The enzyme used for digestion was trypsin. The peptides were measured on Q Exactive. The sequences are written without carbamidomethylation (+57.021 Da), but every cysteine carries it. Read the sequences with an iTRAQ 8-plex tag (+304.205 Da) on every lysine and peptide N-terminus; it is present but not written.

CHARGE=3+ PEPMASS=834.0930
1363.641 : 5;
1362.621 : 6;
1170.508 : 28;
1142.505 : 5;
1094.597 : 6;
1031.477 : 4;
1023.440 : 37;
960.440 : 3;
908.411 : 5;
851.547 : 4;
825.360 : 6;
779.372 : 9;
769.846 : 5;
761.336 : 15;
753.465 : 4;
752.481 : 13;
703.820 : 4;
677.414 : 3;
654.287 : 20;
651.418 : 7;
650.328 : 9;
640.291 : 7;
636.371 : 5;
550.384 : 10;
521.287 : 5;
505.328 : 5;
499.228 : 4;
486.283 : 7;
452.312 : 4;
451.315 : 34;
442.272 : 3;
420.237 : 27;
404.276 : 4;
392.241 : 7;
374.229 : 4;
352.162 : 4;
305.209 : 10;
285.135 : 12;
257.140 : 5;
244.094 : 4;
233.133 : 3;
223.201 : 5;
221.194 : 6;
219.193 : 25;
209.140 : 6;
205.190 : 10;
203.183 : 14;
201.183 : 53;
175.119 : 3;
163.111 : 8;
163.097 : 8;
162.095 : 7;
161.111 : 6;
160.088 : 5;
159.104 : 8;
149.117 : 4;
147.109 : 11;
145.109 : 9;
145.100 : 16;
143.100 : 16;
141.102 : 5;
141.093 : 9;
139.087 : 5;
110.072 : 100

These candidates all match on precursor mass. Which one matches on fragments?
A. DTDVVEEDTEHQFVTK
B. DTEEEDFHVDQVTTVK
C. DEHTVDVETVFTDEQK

B
In terms of matched b and y ions, the counts are 3 for A, 15 for B and 2 for C.

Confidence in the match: 0.99
Fragment matches: 110.072 [imm. H]; 244.094 [int(DQ)]; 257.140 [int(FH-CO)]; 285.135 [int(FH)]; 352.162 [int(HVD)]; 392.241 [a1]; 420.237 [b1]; 451.315 [y1]; 499.228 [int(DFHV)]; 521.287 [b2]; 550.384 [y2]; 650.328 [b3]; 654.287 [b8++]; 703.820 [b9++]; 752.481 [y4]; 761.336 [b10++]; 779.372 [b4]; 825.360 [b11++]; 851.547 [y5]; 908.411 [b5]; 1023.440 [b6]; 1142.505 [a7]; 1170.508 [b7]